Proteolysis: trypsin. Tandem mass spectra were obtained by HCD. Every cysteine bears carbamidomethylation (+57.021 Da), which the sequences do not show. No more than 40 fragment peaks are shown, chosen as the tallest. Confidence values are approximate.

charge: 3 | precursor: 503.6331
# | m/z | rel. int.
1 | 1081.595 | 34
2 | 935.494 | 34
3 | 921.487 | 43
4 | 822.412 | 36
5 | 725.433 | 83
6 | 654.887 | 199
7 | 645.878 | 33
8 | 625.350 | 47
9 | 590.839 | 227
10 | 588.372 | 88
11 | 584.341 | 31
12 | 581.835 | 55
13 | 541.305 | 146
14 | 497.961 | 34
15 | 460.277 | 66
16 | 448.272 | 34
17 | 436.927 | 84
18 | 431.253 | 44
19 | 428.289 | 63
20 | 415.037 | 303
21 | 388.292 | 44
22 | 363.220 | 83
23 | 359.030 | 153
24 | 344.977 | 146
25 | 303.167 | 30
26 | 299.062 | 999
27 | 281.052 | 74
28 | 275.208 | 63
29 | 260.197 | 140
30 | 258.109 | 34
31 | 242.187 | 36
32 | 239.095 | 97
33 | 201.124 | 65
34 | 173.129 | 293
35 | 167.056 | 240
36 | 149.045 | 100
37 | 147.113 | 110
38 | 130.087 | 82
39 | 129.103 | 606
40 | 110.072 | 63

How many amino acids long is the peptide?
Residue count: 14.

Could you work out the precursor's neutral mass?
1507.877 Da, the result of (m/z minus 1.00728) times 3.

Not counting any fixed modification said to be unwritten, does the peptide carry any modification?
Modifications to report: none.

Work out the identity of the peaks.
y1-H2O 129.103; a2 173.129; y11²⁺ 590.839; y12²⁺ 654.887; y10²⁺ 541.305; y2 260.197; y1 147.113; y5 588.372; y12³⁺ 436.927; y6²⁺ 363.220; y6 725.433; y1-NH3 130.087; y4 460.277; b2 201.124; imm H 110.072; b4 428.289; y11-H2O²⁺ 581.835; b12²⁺ 625.350; y2-H2O 242.187; internal GEA 258.109; p-NH3³⁺ 497.961; y8²⁺ 448.272; y10 1081.595; y12-H2O²⁺ 645.878

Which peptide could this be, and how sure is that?
SLKVGEAVHKAELK (99%)